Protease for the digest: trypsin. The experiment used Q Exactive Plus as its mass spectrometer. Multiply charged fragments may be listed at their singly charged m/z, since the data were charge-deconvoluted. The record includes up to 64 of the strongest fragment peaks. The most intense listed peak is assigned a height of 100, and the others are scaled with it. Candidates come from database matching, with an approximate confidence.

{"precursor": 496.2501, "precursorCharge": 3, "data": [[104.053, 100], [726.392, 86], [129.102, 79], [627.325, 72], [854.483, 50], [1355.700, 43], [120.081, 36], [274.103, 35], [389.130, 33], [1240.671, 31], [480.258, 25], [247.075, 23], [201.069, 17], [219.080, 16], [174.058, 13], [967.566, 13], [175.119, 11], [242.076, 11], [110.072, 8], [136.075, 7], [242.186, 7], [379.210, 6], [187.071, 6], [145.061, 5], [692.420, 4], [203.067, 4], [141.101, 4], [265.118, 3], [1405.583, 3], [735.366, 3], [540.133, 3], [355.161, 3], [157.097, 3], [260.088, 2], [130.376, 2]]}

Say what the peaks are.
imm. M at 104.053; imm. F at 120.081; internal SG at 145.061; y1 at 175.119; internal GE at 187.071; internal DS at 203.067; a2 at 219.080; internal DSG-H2O at 242.076; internal IK at 242.186; b2 at 247.075; internal DSG at 260.088; internal SGE at 274.103; y3 at 379.210; internal DSGE at 389.130; y4 at 480.258; y5 at 627.325; y6 at 726.392; y7 at 854.483; y8 at 967.566; y11 at 1240.671; y12 at 1355.700

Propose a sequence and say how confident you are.
MDSGEIKVFTGFR
Confidence in the match: 0.99
Lower-ranked matches: nothing close